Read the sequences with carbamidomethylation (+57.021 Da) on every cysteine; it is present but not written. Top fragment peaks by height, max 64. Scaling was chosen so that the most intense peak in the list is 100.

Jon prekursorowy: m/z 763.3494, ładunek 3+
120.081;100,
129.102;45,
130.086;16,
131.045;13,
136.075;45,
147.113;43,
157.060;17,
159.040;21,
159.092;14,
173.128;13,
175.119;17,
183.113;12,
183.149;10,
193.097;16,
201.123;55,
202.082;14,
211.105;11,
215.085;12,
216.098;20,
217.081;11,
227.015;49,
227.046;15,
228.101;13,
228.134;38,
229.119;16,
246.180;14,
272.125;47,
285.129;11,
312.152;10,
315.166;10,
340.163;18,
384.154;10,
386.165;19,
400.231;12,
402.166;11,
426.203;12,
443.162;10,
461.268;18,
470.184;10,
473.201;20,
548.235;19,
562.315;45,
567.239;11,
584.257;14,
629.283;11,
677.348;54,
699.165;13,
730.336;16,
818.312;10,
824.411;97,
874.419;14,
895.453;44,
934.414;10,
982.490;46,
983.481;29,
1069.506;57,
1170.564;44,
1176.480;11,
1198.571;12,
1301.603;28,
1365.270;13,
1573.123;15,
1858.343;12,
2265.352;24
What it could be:
1. [Carbamyl]-DLNSQADSLMTSSAFDTSQVK | 85%
Mods: carbamylation on the N-terminus
Formula: C93H150N26O39S
Mass error: -0.5 ppm
Share of listed intensity explained: 62%
Protein: Spectrin alpha chain, non-erythrocytic 1 (SPTAN1, Q13813)
Taxon: Homo sapiens
Observed mass: 2287.026 Da
Residues the ladder does not order: Q5-L9, S18-Q19
Annotation: 120.081 = imm. F, 129.102 = y1-H2O, 130.086 = y1-NH3, 131.045 = a1, 147.113 = y1, 159.040 = b1, 173.128 = internal SL-CO, 183.113 = internal SL-H2O, 201.123 = internal SL, 202.082 = internal NS, 216.098 = internal SQ, 217.081 = internal DT, 228.134 = internal LN, 246.180 = y2, 272.125 = b2, 315.166 = internal LNS, 386.165 = b3, 461.268 = y4, 473.201 = b4, 562.315 = y5, 677.348 = y6, 824.411 = y7, 895.453 = y8, 982.490 = y9, 1069.506 = y10, 1170.564 = y11, 1301.603 = y12

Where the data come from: Taxonomy: Homo sapiens. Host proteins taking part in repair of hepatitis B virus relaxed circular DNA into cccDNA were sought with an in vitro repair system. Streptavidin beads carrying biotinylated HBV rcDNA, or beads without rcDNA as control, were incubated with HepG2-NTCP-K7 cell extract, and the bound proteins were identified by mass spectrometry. Conditions of this sample: strain: HepG2-NTCP-K7; material: cell extract; time: 5 min; extract: streptavidin bead pull-down, urea elution. Digestion enzyme: trypsin. Instrument: Orbitrap Exploris 480 (fragmentation by HCD).